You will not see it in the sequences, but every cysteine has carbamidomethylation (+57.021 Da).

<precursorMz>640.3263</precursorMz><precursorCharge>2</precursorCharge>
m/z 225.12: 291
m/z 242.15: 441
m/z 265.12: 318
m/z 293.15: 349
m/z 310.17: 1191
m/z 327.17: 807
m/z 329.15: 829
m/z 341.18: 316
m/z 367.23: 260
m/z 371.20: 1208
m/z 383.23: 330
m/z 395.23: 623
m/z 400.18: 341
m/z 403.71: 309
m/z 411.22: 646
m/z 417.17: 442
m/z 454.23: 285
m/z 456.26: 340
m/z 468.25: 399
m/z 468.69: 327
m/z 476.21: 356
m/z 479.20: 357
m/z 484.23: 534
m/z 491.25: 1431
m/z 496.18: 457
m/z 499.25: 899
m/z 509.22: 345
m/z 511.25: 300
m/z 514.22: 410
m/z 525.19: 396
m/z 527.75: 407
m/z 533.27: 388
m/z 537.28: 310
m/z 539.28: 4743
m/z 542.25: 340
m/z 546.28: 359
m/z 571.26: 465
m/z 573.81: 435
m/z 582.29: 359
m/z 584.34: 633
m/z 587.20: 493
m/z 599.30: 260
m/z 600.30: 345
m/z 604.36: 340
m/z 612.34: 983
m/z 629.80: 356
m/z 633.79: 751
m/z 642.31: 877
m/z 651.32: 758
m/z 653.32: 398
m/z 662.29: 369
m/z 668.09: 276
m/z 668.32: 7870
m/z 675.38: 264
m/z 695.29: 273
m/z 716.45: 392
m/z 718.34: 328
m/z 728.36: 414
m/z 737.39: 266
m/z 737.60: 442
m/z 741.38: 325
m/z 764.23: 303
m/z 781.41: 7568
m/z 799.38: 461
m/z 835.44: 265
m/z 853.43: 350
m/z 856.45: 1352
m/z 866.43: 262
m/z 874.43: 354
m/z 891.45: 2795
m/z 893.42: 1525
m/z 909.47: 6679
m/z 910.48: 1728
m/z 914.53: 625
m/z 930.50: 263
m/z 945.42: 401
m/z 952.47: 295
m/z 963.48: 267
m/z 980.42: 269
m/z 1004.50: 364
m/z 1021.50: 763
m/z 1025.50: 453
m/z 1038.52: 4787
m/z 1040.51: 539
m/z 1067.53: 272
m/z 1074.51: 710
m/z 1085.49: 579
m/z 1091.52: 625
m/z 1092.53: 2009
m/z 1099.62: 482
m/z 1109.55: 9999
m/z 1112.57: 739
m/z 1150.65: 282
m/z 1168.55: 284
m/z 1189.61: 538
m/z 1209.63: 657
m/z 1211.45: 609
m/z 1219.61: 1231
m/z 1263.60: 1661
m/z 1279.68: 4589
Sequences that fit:
1. AVAEQLEAGTYK (confidence 0.99)
Elemental formula: C56H90N14O20
Theoretical neutral mass: 1278.6456 Da
Bonds covered: 9 of 11
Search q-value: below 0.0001
Protein match: Argininosuccinate lyase (argH, A0A1J7BQQ0)
Species: Flavobacterium johnsoniae
Measured neutral mass: 1278.638 Da
Explained peaks: 242.15 is b3 | 293.15 is y2-NH3 | 310.17 is y2 | 411.22 is y3 | 468.25 is y4 | 499.25 is b5 | 511.25 is y9-NH3(2+) | 539.28 is y5 | 546.28 is y10-H2O(2+) | 584.34 is a6 | 612.34 is b6 | 668.32 is y6 | 741.38 is b7 | 781.41 is y7 | 891.45 is y8-H2O | 909.47 is y8 | 952.47 is b10-H2O | 1021.50 is y9-NH3 | 1038.52 is y9 | 1091.52 is y10-H2O | 1092.53 is y10-NH3 | 1109.55 is y10

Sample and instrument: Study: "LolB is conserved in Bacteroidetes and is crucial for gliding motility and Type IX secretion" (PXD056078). Taxon: Flavobacterium johnsoniae. For digestion, trypsin was used. Data acquired on timsTOF Pro.